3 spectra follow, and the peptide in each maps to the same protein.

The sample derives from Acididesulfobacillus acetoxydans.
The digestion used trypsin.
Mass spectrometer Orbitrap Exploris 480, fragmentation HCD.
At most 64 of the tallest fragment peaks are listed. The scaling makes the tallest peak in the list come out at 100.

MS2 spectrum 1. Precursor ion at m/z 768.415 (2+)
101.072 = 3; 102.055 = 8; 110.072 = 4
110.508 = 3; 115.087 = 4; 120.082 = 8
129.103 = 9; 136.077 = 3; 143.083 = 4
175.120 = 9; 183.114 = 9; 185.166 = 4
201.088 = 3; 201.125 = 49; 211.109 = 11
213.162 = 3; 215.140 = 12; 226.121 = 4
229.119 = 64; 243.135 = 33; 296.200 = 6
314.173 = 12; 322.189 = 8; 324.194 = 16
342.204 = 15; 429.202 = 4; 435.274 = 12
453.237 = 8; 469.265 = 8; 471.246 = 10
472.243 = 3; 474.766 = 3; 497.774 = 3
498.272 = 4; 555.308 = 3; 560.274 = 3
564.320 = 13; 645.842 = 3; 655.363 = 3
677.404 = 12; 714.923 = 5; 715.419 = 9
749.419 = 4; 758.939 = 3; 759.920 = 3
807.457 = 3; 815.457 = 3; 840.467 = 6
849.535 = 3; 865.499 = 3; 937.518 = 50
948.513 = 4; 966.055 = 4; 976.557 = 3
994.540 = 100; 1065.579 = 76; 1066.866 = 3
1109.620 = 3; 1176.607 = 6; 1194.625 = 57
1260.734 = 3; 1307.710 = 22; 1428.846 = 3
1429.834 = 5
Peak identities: y1 = 175.120, y2 = 322.189, y3 = 435.274, y4 = 564.320, y5 = 677.404, y6 = 840.467, y7 = 937.518, y7 2+ = 469.265, y8 = 994.540, y8 2+ = 497.774, y9 = 1065.579, y10 = 1194.625, y11 = 1307.710, b2 = 229.119, b3 = 342.204, b4 = 471.246, y10-H2O = 1176.607, y11-NH3 2+ = 645.842, b2-H2O = 211.109, b3-H2O = 324.194, b4-H2O = 453.237, a1 = 102.055, a2 = 201.125, internal VI-CO = 185.166, internal EA = 201.088, internal VI = 213.162, internal IE-CO = 215.140, internal AGP = 226.121, internal IE = 243.135, internal IEA = 314.173, immonium F = 120.082, immonium Y = 136.077, y8 2+ isotope = 498.272
Likeliest peptide: EVIEAGPYLEIFR, almost certain, 99%

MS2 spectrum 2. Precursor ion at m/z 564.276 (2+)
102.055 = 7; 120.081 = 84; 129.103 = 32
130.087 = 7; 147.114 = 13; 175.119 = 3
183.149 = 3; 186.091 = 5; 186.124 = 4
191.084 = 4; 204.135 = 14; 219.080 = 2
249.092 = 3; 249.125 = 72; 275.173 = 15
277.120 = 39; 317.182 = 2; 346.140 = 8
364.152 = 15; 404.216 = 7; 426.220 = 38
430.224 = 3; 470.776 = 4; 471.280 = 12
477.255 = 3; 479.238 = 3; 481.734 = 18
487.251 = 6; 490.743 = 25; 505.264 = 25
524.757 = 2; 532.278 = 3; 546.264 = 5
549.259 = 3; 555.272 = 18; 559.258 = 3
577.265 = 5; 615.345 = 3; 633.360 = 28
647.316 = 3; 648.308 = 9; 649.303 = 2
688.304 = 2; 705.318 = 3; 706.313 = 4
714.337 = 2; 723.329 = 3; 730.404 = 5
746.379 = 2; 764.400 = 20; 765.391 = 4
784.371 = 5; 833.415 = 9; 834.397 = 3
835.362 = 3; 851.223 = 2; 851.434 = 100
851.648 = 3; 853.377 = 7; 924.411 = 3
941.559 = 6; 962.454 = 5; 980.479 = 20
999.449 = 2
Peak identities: y1 = 147.114, y2 = 204.135, y3 = 275.173, y4 = 404.216, y5 = 505.264, y6 = 633.360, y6 2+ = 317.182, y7 = 764.400, y8 = 851.434, y8 2+ = 426.220, y9 = 980.479, y9 2+ = 490.743, b2 = 277.120, b3 = 364.152, b7 = 853.377, b8 = 924.411, y1-H2O = 129.103, y1-NH3 = 130.087, y2-H2O = 186.124, y5-H2O = 487.251, y6-H2O = 615.345, y8-H2O = 833.415, y9-H2O 2+ = 481.734, b3-H2O = 346.140, b7-H2O = 835.362, a2 = 249.125, parent-H2O 2+ = 555.272, internal SM-CO = 191.084, internal SM = 219.080, immonium E = 102.055, immonium F = 120.081
Likeliest peptide: FESMKTEAGK, almost certain, 99%

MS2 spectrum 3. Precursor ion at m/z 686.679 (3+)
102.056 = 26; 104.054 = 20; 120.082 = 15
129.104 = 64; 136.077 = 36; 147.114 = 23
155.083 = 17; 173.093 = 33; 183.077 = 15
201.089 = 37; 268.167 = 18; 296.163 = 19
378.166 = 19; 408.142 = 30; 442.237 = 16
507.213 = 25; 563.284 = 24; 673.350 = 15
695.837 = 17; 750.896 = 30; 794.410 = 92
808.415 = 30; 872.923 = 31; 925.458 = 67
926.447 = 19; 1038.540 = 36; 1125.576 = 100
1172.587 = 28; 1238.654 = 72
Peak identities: y1 = 147.114, y7 = 794.410, y8 = 925.458, y9 = 1038.540, y10 = 1125.576, y10 2+ = 563.284, y11 = 1238.654, y13 2+ = 750.896, y14 2+ = 808.415, y15 2+ = 872.923, b2 = 201.089, y1-H2O = 129.104, b2-H2O = 183.077, b3-H2O = 296.163, a1 = 102.056, a2 = 173.093, internal DYV = 378.166, internal EDY = 408.142, internal EDYV = 507.213, immonium M = 104.054, immonium F = 120.082, immonium Y = 136.077
Likeliest peptide: EAIEDYVLSLMGEFEGKK, almost certain, 99%

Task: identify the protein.
Chaperone protein HtpG (htpG, A0A8S0XBU3).

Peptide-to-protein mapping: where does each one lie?
FESMKTEAGK (389-398), EVIEAGPYLEIFR (425-437), EAIEDYVLSLMGEFEGKK (448-465).

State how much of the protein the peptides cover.
Residue count: 41 covered of 615 total (7%).